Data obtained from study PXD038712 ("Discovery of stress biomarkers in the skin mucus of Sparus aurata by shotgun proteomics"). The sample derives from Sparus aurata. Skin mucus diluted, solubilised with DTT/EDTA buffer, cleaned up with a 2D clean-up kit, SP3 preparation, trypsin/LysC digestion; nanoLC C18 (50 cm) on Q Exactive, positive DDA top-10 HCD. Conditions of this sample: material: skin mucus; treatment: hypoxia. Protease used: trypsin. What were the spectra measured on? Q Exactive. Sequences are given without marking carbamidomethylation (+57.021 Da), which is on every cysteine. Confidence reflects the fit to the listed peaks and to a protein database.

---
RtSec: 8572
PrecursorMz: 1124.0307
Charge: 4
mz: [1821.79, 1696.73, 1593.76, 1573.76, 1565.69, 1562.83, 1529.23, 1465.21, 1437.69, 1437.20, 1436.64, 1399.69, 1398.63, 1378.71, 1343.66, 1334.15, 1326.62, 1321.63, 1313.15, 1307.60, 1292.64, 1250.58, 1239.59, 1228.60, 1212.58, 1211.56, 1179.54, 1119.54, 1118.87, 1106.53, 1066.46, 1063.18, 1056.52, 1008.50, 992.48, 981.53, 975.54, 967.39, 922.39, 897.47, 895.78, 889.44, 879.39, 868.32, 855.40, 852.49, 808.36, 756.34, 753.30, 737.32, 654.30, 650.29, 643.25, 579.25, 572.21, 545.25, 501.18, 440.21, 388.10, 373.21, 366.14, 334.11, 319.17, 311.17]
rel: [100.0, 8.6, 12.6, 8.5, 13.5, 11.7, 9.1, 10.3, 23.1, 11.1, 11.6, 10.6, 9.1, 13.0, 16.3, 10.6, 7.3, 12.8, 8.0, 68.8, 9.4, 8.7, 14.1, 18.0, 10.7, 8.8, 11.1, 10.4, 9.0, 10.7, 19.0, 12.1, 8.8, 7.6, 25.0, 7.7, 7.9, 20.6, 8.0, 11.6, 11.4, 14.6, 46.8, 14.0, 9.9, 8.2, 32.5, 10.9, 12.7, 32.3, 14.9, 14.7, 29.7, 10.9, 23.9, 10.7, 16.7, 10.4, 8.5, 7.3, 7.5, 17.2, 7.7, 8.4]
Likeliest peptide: ELENPEVPREEVLGQHRDVIDQTIMEEPSMLAASAMEGSR (90%)
Modified residues: none
Molecular formula: C187H306N54O68S3
Error: -8.3 ppm
Cleavages seen: 11 of 39
Source protein: RAD21 cohesin complex component a (RAD21, A0A671X6B4)
Position in protein: 417-456
Taxon: Sparus aurata
Measured neutral mass: 4492.094 Da
Marked peaks: {"y3": 319.17, "y5": 579.25, "y6": 650.29, "y7": 737.32, "y8": 808.36, "y9": 879.39, "y10": 992.48, "y13": 1307.60, "y13^2+": 654.30, "y14": 1436.64, "y15": 1565.69, "y16": 1696.73, "b26^2+": 1529.23, "b27^2+": 1593.76, "b23-NH3^2+": 1334.15, "int NPEV": 440.21}